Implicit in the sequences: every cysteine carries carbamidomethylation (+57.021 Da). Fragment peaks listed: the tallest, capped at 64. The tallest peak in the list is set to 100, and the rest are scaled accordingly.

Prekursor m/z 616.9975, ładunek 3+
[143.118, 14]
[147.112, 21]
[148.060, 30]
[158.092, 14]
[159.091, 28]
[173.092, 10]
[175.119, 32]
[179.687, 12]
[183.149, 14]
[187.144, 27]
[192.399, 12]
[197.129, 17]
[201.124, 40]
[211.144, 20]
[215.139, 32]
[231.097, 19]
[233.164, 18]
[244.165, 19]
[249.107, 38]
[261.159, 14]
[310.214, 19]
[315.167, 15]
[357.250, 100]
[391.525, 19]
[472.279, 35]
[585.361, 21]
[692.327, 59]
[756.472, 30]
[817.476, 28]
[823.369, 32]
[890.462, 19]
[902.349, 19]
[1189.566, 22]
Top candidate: KGEYVDMISAGILDPLK 90%
Modifications: none | Calculated monoisotopic mass: 1847.9703 Da | Intensity explained: 33% | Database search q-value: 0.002 | Source protein: Heat shock protein 60 (MMYC01_201385, A0A175WCI9) | Location: 513-529 | Neutral mass: 1847.971 Da | Specificity: one end was not made by the enzyme | Residues the ladder does not order: K1-E3, Y4-D6, I8-I12, P15-L16
Identified fragments: y1 = 147.112, b3 = 315.167, y3 = 357.250, y4 = 472.279, y5 = 585.361, b6 = 692.327, b7 = 823.369

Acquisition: Sample origin: Madurella mycetomatis. The sample: strain: MM55; material: mycelia; treatment: iron limitation; time: 7 days; medium: iron-deplete yeast nitrogen base with glucose and glutamine, pH 6.5; extract: SDS lysate, FASP tryptic digest. The protease here was trypsin. How were the spectra acquired? On Q Exactive, using HCD.